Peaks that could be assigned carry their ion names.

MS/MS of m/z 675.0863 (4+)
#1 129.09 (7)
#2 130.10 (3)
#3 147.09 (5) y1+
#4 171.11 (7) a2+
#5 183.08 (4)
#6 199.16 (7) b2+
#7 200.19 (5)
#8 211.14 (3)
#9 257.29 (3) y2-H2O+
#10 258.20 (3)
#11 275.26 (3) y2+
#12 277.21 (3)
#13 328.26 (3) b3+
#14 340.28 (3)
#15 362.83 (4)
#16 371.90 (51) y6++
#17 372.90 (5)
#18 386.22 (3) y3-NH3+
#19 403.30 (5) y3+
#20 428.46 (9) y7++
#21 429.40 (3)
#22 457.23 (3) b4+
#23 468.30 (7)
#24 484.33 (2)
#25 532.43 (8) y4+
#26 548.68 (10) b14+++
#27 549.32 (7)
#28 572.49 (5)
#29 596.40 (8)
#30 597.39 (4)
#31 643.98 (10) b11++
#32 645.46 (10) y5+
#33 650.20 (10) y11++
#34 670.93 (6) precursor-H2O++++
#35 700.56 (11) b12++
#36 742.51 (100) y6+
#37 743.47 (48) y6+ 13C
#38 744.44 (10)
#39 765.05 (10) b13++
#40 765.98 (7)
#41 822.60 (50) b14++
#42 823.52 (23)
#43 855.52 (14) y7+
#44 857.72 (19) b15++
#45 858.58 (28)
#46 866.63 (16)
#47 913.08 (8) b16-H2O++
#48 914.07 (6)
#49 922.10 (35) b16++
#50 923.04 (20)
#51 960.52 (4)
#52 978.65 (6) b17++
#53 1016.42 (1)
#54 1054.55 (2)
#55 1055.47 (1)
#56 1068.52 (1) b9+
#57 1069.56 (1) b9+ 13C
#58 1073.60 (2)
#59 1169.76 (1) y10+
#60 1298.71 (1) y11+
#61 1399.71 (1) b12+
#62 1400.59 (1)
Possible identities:
#1 TPEEMKHSQSMIEDAQLPLEQKK, 0.99
Molecular formula: C114H189N31O40S2 | Calculated monoisotopic mass: 2696.3150 Da | Mass error: +0.4 ppm | Intensity explained: 70% | Bonds covered: 16 of 22 | Measured neutral mass: 2696.316 Da

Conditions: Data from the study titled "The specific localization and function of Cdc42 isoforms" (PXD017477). Species: Homo sapiens. Sample details: strain: HEK; material: cell lysate; extract: GFP-Trap immunoprecipitation, on-bead trypsin/LysC digest; time: 2 days after transfection. The peptides result from digestion with trypsin. Instrument and fragmentation method: Orbitrap Fusion, HCD. Fragment tolerance: 0.5 m/z.